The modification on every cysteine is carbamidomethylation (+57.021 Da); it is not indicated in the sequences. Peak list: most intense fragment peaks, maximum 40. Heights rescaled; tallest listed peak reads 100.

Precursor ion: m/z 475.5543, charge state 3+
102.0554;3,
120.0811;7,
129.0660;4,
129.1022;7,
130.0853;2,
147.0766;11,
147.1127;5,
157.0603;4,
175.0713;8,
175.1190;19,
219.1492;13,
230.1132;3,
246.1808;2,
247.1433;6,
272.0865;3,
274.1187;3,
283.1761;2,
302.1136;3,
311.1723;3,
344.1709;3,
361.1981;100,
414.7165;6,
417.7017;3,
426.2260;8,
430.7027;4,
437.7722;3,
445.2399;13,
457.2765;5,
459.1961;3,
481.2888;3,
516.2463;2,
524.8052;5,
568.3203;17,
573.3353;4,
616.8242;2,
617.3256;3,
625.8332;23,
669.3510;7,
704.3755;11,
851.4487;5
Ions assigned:
147.1127 → y1 +K
129.1022 → y1-H2O
130.0853 → y1-NH3
230.1132 → y5-H2O(2+)
Top candidate: HM(ox)YAQVTTADGSK [tentative] / TSNETMGLETWR [speculative]
The evidence is split between these peptides.

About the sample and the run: Enzyme: trypsin. The fragmentation method was HCD, and the measurements were made on Q Exactive HF-X.